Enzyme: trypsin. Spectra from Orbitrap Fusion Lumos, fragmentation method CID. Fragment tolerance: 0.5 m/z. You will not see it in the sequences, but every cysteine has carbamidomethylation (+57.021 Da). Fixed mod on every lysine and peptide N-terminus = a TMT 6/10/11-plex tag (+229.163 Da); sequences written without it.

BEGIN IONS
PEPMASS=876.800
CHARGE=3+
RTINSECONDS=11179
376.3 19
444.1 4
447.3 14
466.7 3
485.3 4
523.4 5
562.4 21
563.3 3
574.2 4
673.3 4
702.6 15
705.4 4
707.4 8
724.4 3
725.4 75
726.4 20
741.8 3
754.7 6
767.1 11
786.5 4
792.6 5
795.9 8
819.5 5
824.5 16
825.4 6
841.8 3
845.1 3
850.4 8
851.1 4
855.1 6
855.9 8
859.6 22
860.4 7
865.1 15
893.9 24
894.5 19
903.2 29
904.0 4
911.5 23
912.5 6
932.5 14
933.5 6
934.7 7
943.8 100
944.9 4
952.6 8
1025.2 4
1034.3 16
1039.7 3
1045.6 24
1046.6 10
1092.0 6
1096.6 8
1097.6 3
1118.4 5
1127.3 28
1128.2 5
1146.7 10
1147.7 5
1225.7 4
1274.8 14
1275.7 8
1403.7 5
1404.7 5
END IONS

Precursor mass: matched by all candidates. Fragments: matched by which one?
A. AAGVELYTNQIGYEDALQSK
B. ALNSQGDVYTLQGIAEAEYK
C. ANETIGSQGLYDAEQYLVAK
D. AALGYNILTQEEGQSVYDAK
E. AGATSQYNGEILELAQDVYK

Answer: D
Matched b and y ions stand at 3 for A, 3 for B, 2 for C, 19 for D and 2 for E.

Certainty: near certain
Identified fragments:
mz,ion
376.3,y1
447.3,y2
562.4,y3
725.4,y4
824.5,y5
911.5,y6
1039.7,y7
1096.6,y8
1225.7,y9
741.8,y11++
485.3,b3
705.4,b5
819.5,b6
932.5,b7
1045.6,b8
1146.7,b9
1274.8,b10
1403.7,b11
702.6,b11++
767.1,b12++
795.9,b13++
859.6,b14++
903.2,b15++
952.6,b16++
1034.3,b17++
1127.3,b19++
707.4,y4-H2O
786.5,b13-H2O++
850.4,b14-H2O++
893.9,b15-H2O++
943.8,b16-H2O++
563.3,y3 iso1
726.4,y4 iso1
825.4,y5 iso1
912.5,y6 iso1
933.5,b7 iso1
1046.6,b8 iso1
1097.6,y8 iso1
1147.7,b9 iso1
1275.7,b10 iso1
1404.7,b11 iso1